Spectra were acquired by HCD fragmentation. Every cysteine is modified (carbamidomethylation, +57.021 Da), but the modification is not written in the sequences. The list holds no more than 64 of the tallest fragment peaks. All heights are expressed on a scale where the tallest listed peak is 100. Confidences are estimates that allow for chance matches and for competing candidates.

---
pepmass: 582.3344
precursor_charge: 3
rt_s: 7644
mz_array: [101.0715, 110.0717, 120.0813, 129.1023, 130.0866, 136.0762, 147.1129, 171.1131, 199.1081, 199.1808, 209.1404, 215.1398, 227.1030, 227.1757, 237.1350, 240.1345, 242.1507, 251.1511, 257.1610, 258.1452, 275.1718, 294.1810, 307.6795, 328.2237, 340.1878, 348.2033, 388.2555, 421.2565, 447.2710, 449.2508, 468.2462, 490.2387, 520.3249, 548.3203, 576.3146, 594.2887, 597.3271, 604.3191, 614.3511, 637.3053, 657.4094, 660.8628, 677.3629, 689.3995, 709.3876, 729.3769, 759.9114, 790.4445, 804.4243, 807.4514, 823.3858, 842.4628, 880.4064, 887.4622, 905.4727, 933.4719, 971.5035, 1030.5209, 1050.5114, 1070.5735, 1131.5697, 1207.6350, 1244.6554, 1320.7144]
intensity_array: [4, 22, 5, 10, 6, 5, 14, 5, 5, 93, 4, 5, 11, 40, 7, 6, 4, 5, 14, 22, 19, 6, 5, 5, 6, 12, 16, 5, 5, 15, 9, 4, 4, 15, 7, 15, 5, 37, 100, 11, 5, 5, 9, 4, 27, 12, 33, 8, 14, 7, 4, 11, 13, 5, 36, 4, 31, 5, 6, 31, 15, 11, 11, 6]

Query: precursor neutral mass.
1743.981 Da, found by subtracting 1.00728 from the m/z and multiplying the difference by 3.

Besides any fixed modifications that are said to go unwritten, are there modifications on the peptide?
No, none to report.

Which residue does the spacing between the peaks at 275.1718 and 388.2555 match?
The spacing comes out at 113.0837. That corresponds to leucine or isoleucine (L/I), residue mass 113.0841.

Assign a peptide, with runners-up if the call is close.
LLTPLHVEIDPEIQK
Probability correct: 0.99
Alternative assignments: none found

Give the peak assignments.
101.0715 → immonium Q
110.0717 → immonium H
129.1023 → y1-H2O
130.0866 → y1-NH3
147.1129 → y1
171.1131 → int(TP-CO)
199.1081 → int(TP)
199.1808 → a2
209.1404 → int(HV-CO)
215.1398 → int(LT)
227.1030 → int(PE)
227.1757 → b2
237.1350 → int(HV)
242.1507 → int(IQ)
251.1511 → int(LH)
257.1610 → y2-H2O
258.1452 → y2-NH3
275.1718 → y2
307.6795 → y5^2+
328.2237 → b3
340.1878 → int(PEI)
348.2033 → int(PLH)
388.2555 → y3
447.2710 → int(PLHV)
449.2508 → int(TPLH)
468.2462 → int(PEIQ)
576.3146 → int(PLHVE)
597.3271 → y5-NH3
604.3191 → y10^2+
614.3511 → y5
657.4094 → b6-H2O
660.8628 → y11^2+
689.3995 → int(PLHVEI)
709.3876 → y12^2+
729.3769 → y6
759.9114 → y13^2+
807.4514 → y14-H2O^2+
842.4628 → y7
971.5035 → y8
1070.5735 → y9
1207.6350 → y10
1320.7144 → y11

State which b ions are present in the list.
b2 and b3.

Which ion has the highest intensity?
m/z 614.3511 represents y5, namely the last 5 residues (PEIQK), charge 1+.

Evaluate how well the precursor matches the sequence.
The mass error is +2.5 ppm, as the calculated m/z is 582.3330.